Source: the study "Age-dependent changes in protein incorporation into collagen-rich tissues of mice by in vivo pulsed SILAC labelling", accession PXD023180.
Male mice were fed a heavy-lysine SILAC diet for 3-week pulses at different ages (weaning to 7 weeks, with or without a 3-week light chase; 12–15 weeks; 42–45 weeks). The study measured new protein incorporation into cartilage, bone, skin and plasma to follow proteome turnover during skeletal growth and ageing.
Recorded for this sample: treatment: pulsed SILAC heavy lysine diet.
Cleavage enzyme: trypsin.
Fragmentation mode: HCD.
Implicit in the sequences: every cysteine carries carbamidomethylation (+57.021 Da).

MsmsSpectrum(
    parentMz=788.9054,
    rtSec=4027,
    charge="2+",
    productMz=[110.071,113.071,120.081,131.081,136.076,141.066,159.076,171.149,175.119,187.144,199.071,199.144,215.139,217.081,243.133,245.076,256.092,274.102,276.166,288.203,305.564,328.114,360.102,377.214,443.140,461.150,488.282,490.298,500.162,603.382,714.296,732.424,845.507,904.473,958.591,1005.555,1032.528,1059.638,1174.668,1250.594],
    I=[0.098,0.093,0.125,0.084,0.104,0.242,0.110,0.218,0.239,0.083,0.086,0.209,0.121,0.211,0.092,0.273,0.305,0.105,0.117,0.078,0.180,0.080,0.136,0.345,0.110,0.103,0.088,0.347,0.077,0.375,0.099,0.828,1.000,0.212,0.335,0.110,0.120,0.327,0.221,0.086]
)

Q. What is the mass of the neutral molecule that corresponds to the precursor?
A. The calculation (m/z − 1.00728) × 2 returns 1575.796 Da.

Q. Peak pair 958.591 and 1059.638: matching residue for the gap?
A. It works out to 101.047, which fits threonine (T) (residue mass 101.048).

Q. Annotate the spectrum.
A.
175.119 y1
276.166 y2
377.214 y3
490.298 y4
603.382 y5
732.424 y6
845.507 y7
958.591 y8
1059.638 y9
1174.668 y10
159.076 b2
274.102 b3
141.066 b2-H2O
256.092 b3-H2O
500.162 b5-H2O
714.296 b7-H2O
131.081 a2
187.144 int(TL-CO)
199.071 int(TD-H2O)
215.139 int(TL)
217.081 int(TD)
243.133 int(IE)
245.076 int(DE)
360.102 int(DED)
461.150 int(TDED)

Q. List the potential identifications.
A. GTDEDTLIEILTTR, 0.99

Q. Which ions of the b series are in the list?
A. b2 and b3.